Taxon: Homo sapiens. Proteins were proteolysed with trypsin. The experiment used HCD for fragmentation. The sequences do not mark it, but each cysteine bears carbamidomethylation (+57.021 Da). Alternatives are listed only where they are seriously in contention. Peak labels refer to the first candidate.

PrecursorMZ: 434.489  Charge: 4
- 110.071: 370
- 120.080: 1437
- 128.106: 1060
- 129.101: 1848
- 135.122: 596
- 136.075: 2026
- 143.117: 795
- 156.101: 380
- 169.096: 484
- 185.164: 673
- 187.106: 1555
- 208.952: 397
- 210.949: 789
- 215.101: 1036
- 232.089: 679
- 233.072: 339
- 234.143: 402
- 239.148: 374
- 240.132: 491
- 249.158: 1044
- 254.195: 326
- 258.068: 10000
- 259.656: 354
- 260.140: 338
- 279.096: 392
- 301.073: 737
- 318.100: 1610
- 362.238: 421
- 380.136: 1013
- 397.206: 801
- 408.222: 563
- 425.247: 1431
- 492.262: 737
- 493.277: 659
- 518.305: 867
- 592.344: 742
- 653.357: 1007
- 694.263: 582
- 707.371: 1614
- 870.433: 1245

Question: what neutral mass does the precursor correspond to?
Taking the proton mass 1.00728 off the m/z and then multiplying by 4 gives 1733.927 Da.

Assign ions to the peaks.
b(2)-18^2+	120.080
y(1)-18	129.101
imm(Y)	136.075
b(3)-17^2+	169.096
y(2)	234.143
b(2)-18	239.148
b(2)-17	240.132
y(3)	362.238
internal PALD	397.206
b(4)-17	408.222
b(4)	425.247
y(8)^2+	492.262
y(4)	493.277
y(5)	592.344
b(6)	653.357
y(6)	707.371
y(7)	870.433

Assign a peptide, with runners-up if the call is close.
KQPALDVLYDVMKSK - 99%

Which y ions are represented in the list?
y2, y3, y4, y5, y6, y7 and y8.

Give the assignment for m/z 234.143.
Peak m/z 234.143 -> y(2): the last 2 residues (SK), charge 1+.

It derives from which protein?
Eukaryotic translation initiation factor 3 subunit A (EIF3A, Q14152), residues 24 to 38.

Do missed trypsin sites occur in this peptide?
2; cleavage was missed after K1 and K13.